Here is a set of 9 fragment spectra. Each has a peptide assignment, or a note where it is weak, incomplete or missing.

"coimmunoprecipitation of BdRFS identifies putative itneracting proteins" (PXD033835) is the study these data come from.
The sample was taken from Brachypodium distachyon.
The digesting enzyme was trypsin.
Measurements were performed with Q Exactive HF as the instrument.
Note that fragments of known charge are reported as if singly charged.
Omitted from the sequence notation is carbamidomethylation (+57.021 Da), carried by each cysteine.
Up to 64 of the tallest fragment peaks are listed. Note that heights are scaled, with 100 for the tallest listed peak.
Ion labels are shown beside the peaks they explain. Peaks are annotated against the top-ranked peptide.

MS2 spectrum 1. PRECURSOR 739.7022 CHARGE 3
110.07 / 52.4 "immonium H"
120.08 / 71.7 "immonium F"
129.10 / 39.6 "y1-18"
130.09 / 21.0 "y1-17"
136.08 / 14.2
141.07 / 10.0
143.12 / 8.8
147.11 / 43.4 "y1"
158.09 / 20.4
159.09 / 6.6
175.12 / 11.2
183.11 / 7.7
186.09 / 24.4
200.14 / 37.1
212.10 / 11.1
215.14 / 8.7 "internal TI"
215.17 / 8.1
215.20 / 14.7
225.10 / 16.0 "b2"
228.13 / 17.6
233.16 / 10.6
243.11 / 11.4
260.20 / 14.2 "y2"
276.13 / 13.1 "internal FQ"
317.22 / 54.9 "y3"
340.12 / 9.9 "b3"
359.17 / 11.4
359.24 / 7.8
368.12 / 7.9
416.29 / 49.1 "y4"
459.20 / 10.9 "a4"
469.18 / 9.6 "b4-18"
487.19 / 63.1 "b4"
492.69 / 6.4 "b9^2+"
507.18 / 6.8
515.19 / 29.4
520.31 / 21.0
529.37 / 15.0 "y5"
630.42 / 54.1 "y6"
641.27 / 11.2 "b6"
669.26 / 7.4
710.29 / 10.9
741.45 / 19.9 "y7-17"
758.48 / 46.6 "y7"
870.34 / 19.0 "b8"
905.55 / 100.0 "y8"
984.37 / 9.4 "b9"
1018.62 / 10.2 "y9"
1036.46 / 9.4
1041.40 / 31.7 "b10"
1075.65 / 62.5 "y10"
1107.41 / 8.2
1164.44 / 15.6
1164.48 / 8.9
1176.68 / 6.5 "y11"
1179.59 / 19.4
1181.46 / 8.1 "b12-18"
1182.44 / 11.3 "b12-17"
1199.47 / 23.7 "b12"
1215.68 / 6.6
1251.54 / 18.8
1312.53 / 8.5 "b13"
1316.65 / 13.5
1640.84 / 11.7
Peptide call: HSDFPGS(+27.99)NNGTGLFQTIVGLK
Match probability: 0.70
Lower-ranked matches: another sequence or form [0.30]

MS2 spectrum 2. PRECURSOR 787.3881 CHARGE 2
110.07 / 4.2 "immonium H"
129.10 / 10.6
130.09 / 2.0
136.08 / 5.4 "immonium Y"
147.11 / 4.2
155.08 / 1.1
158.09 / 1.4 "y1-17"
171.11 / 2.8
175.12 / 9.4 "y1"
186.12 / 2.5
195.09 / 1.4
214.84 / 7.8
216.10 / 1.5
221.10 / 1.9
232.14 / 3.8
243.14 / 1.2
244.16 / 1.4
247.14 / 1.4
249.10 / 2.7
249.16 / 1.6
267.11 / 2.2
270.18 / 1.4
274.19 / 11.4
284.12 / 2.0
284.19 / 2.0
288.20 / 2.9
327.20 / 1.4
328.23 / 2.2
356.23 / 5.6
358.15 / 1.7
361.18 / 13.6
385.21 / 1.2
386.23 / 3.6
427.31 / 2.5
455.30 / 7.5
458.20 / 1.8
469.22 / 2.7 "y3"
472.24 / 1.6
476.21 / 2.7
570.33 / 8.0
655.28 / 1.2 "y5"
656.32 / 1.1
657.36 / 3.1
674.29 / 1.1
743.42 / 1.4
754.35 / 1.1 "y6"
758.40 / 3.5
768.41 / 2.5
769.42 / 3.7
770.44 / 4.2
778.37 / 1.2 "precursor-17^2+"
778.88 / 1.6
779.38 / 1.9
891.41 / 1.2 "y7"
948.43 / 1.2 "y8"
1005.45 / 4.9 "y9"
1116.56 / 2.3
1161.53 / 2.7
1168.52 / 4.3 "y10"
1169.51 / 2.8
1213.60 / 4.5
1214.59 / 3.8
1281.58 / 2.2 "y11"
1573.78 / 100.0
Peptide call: KYIYGGHVADYMR selected as M+1
Match probability: 0.90
Lower-ranked matches: none
Modified residues: none
Cleavages seen: 9 of 12
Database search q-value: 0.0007

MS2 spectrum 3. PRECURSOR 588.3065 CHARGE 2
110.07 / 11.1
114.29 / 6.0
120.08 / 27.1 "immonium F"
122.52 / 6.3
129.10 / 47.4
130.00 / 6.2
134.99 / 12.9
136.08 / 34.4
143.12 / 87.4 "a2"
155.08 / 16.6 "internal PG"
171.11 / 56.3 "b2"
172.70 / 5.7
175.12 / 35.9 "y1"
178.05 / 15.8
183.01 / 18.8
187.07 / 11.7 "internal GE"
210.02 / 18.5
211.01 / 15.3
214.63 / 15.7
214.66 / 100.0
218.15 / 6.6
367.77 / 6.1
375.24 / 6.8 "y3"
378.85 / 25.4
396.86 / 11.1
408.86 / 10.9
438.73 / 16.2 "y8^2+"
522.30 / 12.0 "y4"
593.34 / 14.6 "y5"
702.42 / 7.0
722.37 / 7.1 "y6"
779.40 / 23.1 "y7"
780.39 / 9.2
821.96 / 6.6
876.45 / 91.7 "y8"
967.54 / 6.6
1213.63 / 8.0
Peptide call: GLEPGEAFTVR
Match probability: 0.99
Lower-ranked matches: none
Modified residues: none
Error: +0.2 ppm
Cleavages seen: 8 of 10
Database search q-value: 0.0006
From protein: Carbonic anhydrase (LOC100834303, A0A0Q3GCH7)

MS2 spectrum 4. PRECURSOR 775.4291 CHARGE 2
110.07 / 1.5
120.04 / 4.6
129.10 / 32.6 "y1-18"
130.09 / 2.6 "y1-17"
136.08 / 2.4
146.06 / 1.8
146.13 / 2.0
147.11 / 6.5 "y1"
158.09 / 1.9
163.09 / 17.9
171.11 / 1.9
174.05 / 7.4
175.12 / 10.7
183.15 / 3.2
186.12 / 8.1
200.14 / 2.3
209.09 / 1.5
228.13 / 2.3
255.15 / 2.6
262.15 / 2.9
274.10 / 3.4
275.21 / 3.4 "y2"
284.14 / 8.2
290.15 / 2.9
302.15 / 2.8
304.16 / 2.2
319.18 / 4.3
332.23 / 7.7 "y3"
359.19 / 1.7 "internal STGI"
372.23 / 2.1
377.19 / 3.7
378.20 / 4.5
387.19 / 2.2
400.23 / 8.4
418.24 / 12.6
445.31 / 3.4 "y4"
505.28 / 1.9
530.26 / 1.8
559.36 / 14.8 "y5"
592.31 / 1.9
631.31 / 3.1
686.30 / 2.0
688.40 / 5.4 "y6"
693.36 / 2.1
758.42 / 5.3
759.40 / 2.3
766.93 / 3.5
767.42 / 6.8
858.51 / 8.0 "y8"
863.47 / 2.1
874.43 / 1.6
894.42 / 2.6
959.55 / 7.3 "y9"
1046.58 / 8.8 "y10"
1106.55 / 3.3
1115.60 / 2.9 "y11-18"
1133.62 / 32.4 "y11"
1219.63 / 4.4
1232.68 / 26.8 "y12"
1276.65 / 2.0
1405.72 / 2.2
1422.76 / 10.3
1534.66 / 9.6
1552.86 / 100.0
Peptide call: KWVSSTGIENIGKK selected as M+3
Match probability: 0.90
Lower-ranked matches: none
Modified residues: none
Cleavages seen: 11 of 13
From protein: Ribulose bisphosphate carboxylase/oxygenase activase, chloroplastic (LOC100836073, I1IJ15)

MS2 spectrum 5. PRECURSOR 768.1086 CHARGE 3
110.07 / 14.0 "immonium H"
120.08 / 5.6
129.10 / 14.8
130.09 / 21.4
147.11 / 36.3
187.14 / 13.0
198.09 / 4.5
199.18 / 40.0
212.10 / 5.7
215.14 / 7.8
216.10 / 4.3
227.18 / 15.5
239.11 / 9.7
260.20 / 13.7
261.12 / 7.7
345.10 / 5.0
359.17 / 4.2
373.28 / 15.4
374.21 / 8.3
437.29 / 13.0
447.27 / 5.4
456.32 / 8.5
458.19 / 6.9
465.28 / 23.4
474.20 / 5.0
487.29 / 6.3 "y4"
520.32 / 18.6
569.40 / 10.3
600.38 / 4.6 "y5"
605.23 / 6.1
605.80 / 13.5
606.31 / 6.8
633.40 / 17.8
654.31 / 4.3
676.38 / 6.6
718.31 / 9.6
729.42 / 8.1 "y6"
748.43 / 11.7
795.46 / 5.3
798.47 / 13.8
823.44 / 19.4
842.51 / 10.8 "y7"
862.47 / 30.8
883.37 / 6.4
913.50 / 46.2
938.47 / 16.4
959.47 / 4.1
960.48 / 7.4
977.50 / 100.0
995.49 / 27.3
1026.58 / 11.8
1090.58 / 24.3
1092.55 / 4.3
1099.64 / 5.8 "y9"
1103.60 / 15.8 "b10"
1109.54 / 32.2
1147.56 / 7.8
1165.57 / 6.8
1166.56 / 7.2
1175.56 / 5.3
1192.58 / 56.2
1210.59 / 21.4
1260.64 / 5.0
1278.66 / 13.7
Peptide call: RPAHLLSAQEVEKLELALQR selected as M+1
Match probability: 0.75
Lower-ranked matches: another sequence or form [0.25]

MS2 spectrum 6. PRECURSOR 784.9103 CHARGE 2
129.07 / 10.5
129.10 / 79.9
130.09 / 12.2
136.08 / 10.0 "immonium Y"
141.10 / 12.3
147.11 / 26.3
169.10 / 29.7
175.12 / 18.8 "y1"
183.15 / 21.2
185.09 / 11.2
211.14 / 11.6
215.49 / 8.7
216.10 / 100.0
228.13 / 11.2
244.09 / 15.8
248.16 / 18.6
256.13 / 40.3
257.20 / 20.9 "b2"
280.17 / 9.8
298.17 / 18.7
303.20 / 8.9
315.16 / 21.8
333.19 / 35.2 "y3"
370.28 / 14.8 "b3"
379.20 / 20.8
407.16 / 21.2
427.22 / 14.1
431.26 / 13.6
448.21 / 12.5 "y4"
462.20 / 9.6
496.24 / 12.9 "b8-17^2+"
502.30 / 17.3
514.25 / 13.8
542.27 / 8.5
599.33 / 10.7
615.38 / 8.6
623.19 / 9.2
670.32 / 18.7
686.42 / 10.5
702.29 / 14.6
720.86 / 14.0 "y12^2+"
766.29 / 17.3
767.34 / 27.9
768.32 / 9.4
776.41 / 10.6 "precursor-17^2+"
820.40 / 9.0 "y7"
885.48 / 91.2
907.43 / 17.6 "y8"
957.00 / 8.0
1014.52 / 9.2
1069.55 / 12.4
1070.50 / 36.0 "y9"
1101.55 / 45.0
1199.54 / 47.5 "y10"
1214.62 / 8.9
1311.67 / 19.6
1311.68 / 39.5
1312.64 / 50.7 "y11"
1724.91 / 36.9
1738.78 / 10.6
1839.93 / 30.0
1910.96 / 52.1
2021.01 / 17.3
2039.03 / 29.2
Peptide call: KKIEYSMQLN(+0.98)ASR
Match probability: 0.98
Lower-ranked matches: none
Modified residues: deamidation on N10
Error: +2.1 ppm
Cleavages seen: 9 of 12
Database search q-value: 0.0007

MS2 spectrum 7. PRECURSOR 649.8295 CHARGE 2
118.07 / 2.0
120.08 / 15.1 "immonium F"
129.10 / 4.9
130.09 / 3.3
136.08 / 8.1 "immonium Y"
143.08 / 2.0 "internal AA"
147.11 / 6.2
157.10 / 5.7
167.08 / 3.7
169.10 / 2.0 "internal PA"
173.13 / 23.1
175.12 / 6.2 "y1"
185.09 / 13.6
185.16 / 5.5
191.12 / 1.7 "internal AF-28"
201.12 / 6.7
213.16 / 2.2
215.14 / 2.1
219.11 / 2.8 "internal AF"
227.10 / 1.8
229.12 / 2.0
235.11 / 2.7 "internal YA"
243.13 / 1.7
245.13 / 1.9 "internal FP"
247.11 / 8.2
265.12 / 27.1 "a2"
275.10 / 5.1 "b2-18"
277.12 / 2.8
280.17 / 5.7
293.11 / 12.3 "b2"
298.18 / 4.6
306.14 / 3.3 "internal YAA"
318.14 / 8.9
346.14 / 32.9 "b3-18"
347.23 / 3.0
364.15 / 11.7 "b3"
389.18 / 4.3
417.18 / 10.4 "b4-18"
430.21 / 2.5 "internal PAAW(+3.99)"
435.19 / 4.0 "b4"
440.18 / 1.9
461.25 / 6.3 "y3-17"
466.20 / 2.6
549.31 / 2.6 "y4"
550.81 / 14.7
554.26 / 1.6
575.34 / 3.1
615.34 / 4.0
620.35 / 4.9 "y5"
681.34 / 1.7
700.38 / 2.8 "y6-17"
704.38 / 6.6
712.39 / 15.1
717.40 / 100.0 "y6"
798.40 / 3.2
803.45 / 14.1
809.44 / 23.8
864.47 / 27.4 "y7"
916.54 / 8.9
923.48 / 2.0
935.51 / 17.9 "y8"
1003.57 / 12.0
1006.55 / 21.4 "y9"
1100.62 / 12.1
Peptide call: EYAAFPAAW(+3.99)LR
Match probability: 0.85
Lower-ranked matches: another sequence or form [0.15]
Modified residues: oxidation to kynurenine on W9
Error: -0.8 ppm
Cleavages seen: 7 of 10
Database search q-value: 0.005
From protein: Glycine cleavage system P protein (LOC100845191, I1HQW3)

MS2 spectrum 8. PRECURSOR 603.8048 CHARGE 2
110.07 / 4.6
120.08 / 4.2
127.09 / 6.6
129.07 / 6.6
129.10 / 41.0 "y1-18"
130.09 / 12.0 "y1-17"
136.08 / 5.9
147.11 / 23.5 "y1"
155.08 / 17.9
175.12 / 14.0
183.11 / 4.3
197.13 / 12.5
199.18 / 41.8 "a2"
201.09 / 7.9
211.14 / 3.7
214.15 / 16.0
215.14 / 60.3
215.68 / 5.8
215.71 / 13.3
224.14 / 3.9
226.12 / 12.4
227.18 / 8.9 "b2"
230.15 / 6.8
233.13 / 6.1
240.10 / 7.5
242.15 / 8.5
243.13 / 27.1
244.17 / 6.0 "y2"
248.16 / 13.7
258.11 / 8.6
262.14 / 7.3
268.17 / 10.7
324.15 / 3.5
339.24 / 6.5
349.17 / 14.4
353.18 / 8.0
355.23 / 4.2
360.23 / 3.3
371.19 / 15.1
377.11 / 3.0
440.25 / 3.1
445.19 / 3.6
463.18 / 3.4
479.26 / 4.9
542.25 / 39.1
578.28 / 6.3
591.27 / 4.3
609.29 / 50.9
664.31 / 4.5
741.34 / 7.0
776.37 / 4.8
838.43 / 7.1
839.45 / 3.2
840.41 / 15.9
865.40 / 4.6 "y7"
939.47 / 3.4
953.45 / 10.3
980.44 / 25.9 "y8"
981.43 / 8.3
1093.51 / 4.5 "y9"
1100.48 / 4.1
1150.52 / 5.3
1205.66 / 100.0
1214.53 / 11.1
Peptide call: IIDW(+3.99)ENTSPK
Match probability: 0.40
Lower-ranked matches: another sequence or form [0.60]

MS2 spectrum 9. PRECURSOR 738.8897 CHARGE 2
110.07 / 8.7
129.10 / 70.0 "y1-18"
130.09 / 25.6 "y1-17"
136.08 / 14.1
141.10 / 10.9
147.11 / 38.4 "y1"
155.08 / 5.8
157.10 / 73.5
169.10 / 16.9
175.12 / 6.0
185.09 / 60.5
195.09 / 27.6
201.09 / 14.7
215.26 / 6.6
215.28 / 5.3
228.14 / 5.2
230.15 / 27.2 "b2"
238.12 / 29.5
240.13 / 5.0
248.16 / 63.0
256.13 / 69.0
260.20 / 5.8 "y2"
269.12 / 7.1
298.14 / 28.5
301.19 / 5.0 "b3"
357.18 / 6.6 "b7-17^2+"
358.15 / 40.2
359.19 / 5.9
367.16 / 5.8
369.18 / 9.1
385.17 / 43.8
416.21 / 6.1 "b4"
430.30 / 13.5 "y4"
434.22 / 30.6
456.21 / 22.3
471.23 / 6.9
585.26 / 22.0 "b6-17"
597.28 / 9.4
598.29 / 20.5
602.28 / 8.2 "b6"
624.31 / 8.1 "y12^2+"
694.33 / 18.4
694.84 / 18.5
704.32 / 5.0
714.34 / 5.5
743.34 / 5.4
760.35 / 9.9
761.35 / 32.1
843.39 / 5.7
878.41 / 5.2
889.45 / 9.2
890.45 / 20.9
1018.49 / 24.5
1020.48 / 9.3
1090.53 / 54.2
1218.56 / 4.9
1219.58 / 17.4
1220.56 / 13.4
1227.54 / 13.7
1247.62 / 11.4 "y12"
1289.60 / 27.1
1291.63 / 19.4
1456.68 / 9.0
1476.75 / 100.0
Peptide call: TKADADKMAN(+0.98)GLIK
Match probability: 0.75
Lower-ranked matches: another sequence or form [0.25]